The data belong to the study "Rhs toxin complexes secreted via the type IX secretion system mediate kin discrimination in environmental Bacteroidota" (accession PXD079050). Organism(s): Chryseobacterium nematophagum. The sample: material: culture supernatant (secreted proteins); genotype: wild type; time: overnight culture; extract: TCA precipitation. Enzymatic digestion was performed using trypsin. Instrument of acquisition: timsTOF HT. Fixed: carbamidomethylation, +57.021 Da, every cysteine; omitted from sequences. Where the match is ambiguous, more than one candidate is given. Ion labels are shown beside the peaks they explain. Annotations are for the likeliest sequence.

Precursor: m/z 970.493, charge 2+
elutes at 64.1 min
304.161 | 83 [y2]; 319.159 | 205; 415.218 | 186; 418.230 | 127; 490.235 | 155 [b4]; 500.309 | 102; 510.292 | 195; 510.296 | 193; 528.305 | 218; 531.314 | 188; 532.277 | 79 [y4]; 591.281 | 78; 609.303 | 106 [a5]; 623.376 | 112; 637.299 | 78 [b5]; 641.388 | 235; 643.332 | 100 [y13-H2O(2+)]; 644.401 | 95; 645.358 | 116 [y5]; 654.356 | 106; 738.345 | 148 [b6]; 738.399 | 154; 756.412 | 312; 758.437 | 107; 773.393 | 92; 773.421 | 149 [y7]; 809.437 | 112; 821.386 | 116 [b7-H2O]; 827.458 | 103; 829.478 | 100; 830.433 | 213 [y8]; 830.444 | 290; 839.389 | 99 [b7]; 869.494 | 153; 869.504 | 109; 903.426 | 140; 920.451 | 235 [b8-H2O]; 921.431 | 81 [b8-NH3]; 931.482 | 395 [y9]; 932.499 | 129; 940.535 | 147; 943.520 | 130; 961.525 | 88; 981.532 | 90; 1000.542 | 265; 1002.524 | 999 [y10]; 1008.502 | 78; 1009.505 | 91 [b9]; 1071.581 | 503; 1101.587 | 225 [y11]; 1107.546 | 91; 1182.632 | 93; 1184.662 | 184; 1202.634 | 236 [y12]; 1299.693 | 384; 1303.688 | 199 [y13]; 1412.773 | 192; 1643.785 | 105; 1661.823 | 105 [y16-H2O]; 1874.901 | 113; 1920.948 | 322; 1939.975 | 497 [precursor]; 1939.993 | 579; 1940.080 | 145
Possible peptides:
* FLNDFTTVATGGAILDER | 99%
PTMs: none
Formula: C86H134N22O29
Calculated mass: 1938.9687 Da
Matched intensity: 38%
Bonds covered: 11 of 17
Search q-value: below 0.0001
Neutral mass: 1938.971 Da